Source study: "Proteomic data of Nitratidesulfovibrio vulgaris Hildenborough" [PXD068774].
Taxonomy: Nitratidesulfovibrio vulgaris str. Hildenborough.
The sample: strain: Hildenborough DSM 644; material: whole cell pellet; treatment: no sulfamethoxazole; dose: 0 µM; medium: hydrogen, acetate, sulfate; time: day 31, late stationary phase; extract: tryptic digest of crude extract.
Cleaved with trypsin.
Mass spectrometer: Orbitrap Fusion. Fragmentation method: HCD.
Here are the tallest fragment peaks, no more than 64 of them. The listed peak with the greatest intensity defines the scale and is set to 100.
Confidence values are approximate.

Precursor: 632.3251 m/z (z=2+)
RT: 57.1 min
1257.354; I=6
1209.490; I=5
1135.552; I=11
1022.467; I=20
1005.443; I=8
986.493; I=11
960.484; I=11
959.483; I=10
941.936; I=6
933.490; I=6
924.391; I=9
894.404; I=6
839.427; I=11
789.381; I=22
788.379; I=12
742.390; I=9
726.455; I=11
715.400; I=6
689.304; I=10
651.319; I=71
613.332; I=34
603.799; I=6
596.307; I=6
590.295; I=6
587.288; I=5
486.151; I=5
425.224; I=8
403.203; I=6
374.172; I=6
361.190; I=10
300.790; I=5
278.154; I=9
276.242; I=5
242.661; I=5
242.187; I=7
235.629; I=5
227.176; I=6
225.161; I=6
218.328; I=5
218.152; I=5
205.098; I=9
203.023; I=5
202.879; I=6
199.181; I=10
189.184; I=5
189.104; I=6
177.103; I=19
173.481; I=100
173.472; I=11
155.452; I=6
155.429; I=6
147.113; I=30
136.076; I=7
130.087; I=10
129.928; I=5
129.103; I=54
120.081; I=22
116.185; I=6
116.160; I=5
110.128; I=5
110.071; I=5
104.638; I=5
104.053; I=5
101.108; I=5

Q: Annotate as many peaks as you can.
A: 147.113 -> y1, 278.154 -> y2, 425.224 -> y3, 651.319 -> y5, 894.404 -> y7, 1022.467 -> y8, 1135.552 -> y9, 242.187 -> b2, 613.332 -> b5, 839.427 -> b7, 986.493 -> b8, 129.103 -> y1-H2O, 130.087 -> y1-NH3, 1005.443 -> y8-NH3, 225.161 -> b2-NH3, 596.307 -> b5-NH3, 101.108 -> a1, 374.172 -> int(PEF), 104.053 -> M immonium, 120.081 -> F immonium

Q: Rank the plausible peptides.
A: KLQQDPEFMK
P(correct): 0.99